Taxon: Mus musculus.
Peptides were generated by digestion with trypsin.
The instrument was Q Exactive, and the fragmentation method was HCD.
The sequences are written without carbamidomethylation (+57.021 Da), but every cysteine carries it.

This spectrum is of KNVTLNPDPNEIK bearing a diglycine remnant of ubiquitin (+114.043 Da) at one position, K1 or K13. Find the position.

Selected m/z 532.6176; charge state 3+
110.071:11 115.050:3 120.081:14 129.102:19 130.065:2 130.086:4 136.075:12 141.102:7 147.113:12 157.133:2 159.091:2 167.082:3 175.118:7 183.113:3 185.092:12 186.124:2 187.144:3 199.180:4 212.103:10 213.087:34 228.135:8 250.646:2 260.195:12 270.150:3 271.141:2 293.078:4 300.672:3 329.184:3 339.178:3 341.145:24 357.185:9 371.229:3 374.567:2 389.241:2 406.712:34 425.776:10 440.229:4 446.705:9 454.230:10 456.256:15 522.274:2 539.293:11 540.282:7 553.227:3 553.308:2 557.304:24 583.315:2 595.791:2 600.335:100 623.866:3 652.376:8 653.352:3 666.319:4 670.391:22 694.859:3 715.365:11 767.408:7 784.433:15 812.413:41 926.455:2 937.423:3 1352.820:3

The peptide is K[GG]NVTLNPDPNEIK; the site is K1. Supporting ion data: y7++ at 406.712, y5 at 600.335 and y7 at 812.413. Fit: K1, not K13.

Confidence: very high, 99%
Assignments: y5 = 600.335, y7 = 812.413, internal-PD = 213.087, y7++ = 406.712, internal-PNE = 341.145, b4 = 557.304, b5 = 670.391, y1-H2O = 129.102, b3 = 456.256, b6 = 784.433, y2 = 260.195, internal-PD-CO = 185.092, y1 = 147.113, b4-H2O = 539.293, y6 = 715.365, internal-PNEI = 454.230, internal-NP = 212.103, b2 = 357.185, b5-H2O = 652.376, internal-LN = 228.135, b6-NH3 = 767.408, b4-NH3 = 540.282, y1-NH3 = 130.086, internal-PDPNE = 553.227, b4-H2O++ = 270.150, internal-TLN = 329.184, b5-NH3 = 653.352, y5++ = 300.672, b2-H2O = 339.178, y3-H2O = 371.229, b10-NH3++ = 595.791, y5-NH3 = 583.315, y8 = 926.455, y3 = 389.241